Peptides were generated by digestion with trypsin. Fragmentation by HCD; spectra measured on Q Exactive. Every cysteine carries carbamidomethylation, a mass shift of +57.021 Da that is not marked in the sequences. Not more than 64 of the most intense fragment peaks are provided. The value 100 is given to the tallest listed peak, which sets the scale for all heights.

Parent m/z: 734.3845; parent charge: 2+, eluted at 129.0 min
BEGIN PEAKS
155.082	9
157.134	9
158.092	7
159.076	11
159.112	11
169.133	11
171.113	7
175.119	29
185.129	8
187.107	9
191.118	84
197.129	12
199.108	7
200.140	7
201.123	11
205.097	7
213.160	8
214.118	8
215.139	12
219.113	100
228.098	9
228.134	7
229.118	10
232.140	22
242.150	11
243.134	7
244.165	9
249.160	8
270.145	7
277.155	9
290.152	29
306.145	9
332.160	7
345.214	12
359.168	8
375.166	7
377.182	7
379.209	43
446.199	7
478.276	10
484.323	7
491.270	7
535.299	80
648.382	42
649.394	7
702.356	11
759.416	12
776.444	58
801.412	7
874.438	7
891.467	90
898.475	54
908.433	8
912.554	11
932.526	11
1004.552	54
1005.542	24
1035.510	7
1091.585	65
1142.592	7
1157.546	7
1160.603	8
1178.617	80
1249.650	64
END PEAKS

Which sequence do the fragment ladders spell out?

Converting the precursor at m/z 734.3845 (2+) to neutral mass gives 1466.754 Da.

With water plus a proton (19.018) as the starting point, the y ladder from the C-terminus reads:
y1 175.119: +156.101 = R
y2 232.140: +57.021 = G
y3 379.209: +147.069 = F
y4 478.276: +99.067 = V
y5 535.299: +57.023 = G
y6 648.382: +113.083 = L/I
y7 776.444: +128.062 = Q
y8 891.467: +115.023 = D
y9 1004.552: +113.085 = L/I
y10 1091.585: +87.033 = S
y11 1178.617: +87.032 = S
y12 1249.650: +71.033 = A
Beyond the last y ion, up to the whole peptide (MH+): 218.11 = tentatively A + F, order unknown

b series, N-terminal end first, starting from the mass of a proton (1.007):
b2 219.113: +218.106 = tentatively A + F, order unknown
b3 290.152: +71.039 = A
b4 377.182: +87.030 = S

Reading, N- to C-terminus: {218.106}ASSLDQLGVFGR (unresolved stretches are given as masses). I and L are not distinguished.

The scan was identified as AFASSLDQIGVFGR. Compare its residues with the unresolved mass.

- AF: calculated 218.106, observed 218.106
Its calculated mass is 1466.752 Da, and the precursor gives 1466.754.

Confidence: 99%
Fragment assignments: 158.092 y1-NH3, 159.076 int AS, 171.113 int IG, 175.119 y1, 191.118 a2, 201.123 int SL, 205.097 int FG, 219.113 b2, 229.118 int LD, 232.140 y2, 242.150 int QI, 290.152 b3, 306.145 int FAS, 359.168 b4-H2O, 377.182 b4, 379.209 y3, 446.199 b5-H2O, 478.276 y4, 535.299 y5, 648.382 y6, 759.416 y7-NH3, 776.444 y7, 874.438 y8-NH3, 891.467 y8, 1004.552 y9, 1091.585 y10, 1160.603 y11-H2O, 1178.617 y11, 1249.650 y12